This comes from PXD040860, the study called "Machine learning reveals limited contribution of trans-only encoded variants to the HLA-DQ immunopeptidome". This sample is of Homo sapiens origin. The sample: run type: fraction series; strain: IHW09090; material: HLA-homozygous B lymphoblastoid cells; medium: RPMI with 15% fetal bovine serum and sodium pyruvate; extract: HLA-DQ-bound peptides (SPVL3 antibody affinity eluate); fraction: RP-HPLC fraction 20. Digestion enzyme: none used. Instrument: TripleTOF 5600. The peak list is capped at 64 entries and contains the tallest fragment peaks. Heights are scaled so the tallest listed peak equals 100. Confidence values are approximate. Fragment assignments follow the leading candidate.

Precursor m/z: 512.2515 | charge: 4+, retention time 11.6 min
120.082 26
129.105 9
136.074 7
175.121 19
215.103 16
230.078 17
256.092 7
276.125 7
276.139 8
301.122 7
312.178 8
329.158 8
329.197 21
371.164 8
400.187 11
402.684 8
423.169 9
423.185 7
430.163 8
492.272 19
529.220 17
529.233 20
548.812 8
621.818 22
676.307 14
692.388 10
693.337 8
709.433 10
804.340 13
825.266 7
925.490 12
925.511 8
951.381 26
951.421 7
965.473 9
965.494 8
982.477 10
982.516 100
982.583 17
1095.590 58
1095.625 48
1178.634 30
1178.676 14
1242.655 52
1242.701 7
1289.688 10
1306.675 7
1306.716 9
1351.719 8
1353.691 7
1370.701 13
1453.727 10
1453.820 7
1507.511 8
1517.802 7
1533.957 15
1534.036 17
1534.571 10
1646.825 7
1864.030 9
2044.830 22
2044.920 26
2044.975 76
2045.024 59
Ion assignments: 982.516 = y(9), 1095.590 = y(10), 1242.655 = y(11), 1178.634 = y(11)-CH4SO, 951.381 = b(8), 120.082 = F immonium, 621.818 = y(11)(2+), 175.121 = y(1), 230.078 = internal DN, 529.220 = b(5), 215.103 = b(2), 676.307 = b(6), 804.340 = b(7), 1370.701 = y(12), 925.490 = y(8), 400.187 = b(4), 709.433 = y(6), 692.388 = y(6)-NH3, 423.169 = internal FQM(ox), 965.494 = y(9)-NH3, 312.178 = y(2), 1353.691 = y(12)-NH3, 1646.825 = y(14)
Putative peptide: VDNAEFQM(ox)LGSEAAVRHR
Chance of being right: 0.99
Elemental formula: C85H136N28O29S | Monoisotopic mass: 2044.9749 Da | Mass error: +1.0 ppm | Intensity explained: 46% | Backbone bonds with an ion: 11 of 17 | From protein: Disintegrin and metalloproteinase domain-containing protein 8 (ADAM8, P78325) | Protein's organism: Homo sapiens